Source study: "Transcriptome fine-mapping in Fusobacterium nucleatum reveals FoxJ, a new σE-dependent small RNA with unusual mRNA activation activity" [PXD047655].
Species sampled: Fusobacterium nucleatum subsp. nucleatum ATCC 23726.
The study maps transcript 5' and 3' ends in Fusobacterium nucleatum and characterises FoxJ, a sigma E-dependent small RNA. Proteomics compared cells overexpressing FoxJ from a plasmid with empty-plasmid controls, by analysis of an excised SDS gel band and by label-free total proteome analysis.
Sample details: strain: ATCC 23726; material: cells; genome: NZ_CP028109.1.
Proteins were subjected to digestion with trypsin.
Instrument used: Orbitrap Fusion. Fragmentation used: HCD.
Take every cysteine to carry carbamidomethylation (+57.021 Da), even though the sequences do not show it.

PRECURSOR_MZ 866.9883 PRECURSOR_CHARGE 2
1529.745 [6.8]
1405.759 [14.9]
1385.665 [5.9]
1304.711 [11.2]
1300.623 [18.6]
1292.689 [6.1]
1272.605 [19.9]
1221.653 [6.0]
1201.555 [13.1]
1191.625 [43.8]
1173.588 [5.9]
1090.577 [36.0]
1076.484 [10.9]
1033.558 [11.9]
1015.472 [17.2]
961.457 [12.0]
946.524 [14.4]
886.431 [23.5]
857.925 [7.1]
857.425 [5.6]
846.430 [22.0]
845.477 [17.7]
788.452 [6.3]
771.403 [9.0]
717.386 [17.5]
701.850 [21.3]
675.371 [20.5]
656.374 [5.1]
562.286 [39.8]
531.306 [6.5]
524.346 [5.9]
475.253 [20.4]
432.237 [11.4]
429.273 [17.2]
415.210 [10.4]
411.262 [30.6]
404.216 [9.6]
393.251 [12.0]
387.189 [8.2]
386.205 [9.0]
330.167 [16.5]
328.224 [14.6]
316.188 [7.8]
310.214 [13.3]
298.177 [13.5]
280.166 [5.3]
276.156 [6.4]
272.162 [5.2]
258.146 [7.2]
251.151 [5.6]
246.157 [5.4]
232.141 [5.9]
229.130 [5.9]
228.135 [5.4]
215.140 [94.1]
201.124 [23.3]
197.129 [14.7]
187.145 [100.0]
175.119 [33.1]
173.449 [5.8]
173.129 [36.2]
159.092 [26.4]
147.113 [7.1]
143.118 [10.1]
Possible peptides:
1) TIITLTGSTGLLSAQEK, very strong
Modifications: none | Chemical formula: C75H133N19O27 | Calculated mass: 1731.9618 Da | Precursor mass error: +0.1 ppm | Intensity explained: 62% | Bonds covered: 15 of 16 | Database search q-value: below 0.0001 | Taxon: Fusobacterium nucleatum | Order taken from the database: T1-I2
Annotated peaks:
187.145,a2
215.140,b2
1191.625,y12
562.286,y5
173.129,internal-LS-CO
1090.577,y11
411.262,b4-H2O
201.124,internal-LS
675.371,y6
475.253,y4
845.477,y8
429.273,b4
1405.759,y14
197.129,b2-H2O
328.224,b3
946.524,y9
298.177,internal-TLT-H2O
310.214,b3-H2O
1033.558,y10
1304.711,y13
404.216,y3
386.205,y3-H2O
387.189,y3-NH3
316.188,internal-TLT
258.146,y2-H2O
147.113,y1
276.156,y2
788.452,y7
524.346,b5-H2O
272.162,internal-LTG